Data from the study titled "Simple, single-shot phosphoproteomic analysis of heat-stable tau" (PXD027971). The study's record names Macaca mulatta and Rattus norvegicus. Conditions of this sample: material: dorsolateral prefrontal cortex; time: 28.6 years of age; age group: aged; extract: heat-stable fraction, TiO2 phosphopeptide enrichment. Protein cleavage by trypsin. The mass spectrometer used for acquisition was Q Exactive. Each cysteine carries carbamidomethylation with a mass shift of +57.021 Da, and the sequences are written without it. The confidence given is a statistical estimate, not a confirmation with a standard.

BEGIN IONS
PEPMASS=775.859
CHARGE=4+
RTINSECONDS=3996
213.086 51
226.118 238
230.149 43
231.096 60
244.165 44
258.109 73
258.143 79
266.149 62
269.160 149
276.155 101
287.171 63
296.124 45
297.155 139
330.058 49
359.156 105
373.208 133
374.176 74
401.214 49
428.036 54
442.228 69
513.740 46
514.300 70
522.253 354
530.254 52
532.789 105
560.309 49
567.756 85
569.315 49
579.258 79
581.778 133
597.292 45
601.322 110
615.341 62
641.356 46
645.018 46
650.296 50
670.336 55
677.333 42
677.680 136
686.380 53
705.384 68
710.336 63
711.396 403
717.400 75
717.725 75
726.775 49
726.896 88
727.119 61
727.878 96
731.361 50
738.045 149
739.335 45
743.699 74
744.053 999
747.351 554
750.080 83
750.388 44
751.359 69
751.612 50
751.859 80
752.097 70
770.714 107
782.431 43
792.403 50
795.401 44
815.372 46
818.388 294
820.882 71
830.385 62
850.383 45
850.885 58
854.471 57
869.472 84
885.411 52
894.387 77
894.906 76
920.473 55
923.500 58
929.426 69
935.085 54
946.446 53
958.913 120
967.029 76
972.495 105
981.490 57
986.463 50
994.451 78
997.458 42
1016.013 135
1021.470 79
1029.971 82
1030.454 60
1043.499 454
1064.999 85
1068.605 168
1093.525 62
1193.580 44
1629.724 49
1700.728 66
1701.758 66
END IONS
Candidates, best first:
1. AGETPSEEKKGEGDAATEQAAPQAPASSEEK (prob. 0.90)
Modified residues: none; Molecular formula: C126H202N36O55; Monoisotopic mass: 3099.4116 Da; Cleavages seen: 10 of 30; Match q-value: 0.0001; Neutral mass: 3099.407 Da
Peak assignments: y(2) (276.155), y(5) (579.258), y(6) (650.296), y(7) (747.351), y(7)++ (374.176), y(8) (818.388), y(9) (946.446), y(10) (1043.499), y(10)++ (522.253), b(3) (258.109), b(4) (359.156), b(9) (929.426), y(2)-H2O (258.143), y(10)-NH3++ (513.740), int APQ (297.155)